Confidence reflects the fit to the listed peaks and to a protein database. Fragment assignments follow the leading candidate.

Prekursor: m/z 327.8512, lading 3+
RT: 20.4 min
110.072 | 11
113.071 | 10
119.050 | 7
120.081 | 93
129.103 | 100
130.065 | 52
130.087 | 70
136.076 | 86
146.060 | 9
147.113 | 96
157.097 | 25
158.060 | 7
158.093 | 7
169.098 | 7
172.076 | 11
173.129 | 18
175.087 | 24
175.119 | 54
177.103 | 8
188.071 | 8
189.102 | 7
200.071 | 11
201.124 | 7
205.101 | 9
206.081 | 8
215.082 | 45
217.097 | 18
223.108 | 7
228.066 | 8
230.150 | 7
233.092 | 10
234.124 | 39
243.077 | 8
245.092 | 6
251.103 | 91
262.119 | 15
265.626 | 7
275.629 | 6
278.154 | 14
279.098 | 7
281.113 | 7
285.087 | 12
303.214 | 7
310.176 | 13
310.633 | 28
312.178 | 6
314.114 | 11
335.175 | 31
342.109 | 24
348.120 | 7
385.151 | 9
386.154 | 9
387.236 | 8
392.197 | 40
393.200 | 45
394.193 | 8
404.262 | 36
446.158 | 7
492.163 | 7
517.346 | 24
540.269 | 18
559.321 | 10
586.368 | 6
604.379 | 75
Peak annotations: y1+ +R = 175.12, y2+ +K = 303.21, y3+ +T = 404.26, y4+ +I = 517.35, y5+ +S = 604.38, y1-NH3+ = 158.09, y3-NH3+ = 387.24, y5-H2O+ = 586.37, imm(Y) = 136.08
Proposed peptides:
#1 VDYSITKR [99%]
Chemical formula: C43H72N12O14
Backbone bonds with an ion: 5 of 7
Order not fixed by the main ion series: V1-Y3

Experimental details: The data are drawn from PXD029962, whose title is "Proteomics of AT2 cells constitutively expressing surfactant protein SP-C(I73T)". This one is from Mus musculus. Sample conditions: strain: C57BL/6J; material: isolated lung alveolar type 2 cells; genotype: Sftpc I73T knock-in (I73T/CreERT). The enzyme used for digestion was trypsin. How were the spectra acquired? On Q Exactive HF, using HCD.